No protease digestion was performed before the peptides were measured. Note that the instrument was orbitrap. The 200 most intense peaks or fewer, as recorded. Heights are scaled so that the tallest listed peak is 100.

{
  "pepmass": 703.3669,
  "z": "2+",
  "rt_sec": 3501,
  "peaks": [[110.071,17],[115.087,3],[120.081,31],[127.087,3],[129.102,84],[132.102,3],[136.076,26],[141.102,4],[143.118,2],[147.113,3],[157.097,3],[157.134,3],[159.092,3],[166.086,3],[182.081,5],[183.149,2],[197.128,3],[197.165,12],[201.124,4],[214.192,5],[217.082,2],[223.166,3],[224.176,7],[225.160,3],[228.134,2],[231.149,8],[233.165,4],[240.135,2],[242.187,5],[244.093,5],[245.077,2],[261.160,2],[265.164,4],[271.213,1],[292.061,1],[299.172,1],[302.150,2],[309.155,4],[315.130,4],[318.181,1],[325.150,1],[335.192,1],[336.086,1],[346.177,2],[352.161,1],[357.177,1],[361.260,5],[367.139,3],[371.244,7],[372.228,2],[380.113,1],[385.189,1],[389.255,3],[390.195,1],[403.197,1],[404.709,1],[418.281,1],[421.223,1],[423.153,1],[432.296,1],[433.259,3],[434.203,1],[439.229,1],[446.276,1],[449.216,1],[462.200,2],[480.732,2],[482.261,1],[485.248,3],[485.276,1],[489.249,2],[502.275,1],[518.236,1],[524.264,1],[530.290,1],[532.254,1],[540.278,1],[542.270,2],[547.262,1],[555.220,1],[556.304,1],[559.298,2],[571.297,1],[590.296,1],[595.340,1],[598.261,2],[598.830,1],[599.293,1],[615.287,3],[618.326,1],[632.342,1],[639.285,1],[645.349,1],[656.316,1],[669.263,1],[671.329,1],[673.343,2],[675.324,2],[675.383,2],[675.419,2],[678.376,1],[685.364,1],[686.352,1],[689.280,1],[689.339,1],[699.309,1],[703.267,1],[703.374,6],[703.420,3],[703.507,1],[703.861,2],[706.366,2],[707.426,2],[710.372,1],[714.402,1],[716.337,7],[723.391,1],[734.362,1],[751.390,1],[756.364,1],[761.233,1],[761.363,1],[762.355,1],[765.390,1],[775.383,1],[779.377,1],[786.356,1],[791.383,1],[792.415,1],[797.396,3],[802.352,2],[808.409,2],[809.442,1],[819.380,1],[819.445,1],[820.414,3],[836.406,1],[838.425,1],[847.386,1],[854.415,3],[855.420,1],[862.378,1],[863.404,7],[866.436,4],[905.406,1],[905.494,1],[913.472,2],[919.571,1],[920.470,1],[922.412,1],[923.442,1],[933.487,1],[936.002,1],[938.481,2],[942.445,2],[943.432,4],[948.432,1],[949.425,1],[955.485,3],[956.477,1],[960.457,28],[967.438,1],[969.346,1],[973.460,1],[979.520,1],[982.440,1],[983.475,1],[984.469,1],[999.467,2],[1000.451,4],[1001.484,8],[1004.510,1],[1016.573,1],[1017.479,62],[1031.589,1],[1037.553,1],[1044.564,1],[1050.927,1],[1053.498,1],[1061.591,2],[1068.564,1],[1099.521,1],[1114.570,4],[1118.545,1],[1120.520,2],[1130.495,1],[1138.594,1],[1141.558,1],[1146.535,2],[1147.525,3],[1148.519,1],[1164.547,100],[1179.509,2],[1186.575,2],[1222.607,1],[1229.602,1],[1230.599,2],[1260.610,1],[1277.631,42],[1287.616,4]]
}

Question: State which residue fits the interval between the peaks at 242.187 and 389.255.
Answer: That is a gap of 147.068, so it matches phenylalanine (F) (residue mass 147.068).

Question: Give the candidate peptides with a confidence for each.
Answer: KLFGPFTRNYY 0.99

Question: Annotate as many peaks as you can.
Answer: y1 (182.081), y4 (615.287), y5 (716.337), y6 (863.404), y7 (960.457), y7++ (480.732), y8 (1017.479), y9 (1164.547), y10 (1277.631), b2 (242.187), b3 (389.255), b4 (446.276), b9 (1061.591), y4-NH3 (598.261), y5-NH3 (699.309), y7-H2O (942.445), y7-NH3 (943.432), y8-H2O (999.467), y8-NH3 (1000.451), y9-H2O (1146.535), y9-NH3 (1147.525), y10-NH3 (1260.610), b2-H2O (224.176), b2-NH3 (225.160), b3-H2O (371.244), b3-NH3 (372.228), b9-NH3 (1044.564), a2 (214.192), a3 (361.260), a4 (418.281), internal LF-CO (233.165), internal LF (261.160), internal FGP (302.150), internal LFG (318.181), internal PFT (346.177), internal GPFT (403.197), internal FGPF (449.216), internal PFTR (502.275), immonium F (120.081), immonium Y (136.076), y9-NH3 isotope (1148.519)

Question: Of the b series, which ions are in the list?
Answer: b2, b3, b4 and b9.

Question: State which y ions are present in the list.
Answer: y1, y4, y5, y6, y7, y8, y9 and y10.

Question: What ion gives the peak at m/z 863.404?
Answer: The peak at m/z 863.404 is the ion y6, which here means the last 6 residues (FTRNYY), charge 1+.